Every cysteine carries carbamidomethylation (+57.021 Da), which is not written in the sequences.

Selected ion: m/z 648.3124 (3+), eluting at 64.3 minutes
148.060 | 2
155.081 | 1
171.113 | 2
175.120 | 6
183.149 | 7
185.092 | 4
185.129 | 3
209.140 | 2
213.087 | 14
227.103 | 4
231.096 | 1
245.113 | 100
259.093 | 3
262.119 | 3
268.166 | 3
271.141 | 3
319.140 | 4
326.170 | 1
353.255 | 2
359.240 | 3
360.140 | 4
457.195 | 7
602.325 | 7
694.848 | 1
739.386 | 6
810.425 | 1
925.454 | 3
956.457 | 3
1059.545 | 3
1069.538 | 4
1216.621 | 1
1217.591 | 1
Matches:
1) LGPIDGHHEIFNGVPDPE [confident, 99%]
Chemical formula: C87H127N23O28; Theoretical neutral mass: 1941.9221 Da; Share of listed intensity explained: 76%; Observed mass: 1941.915 Da; Order taken from the database: L1-G2, I4-E9, N12-V14
Ion assignments:
148.060 y1
245.113 y2
360.140 y3
457.195 y4
171.113 b2
268.166 b3
956.457 b9
1069.538 b10
1216.621 b11
227.103 y2-H2O
155.081 internal-GP
185.092 internal-PD-CO
213.087 internal-PD
262.119 internal-FN
271.141 internal-NGV
319.140 internal-FNG
326.170 internal-PID

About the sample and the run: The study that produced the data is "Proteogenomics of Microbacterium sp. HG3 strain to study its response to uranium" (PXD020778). Species sampled: Microbacterium sp. Conditions of this sample: strain: HG3. The digest was prepared with trypsin. Spectrometer: Q Exactive HF.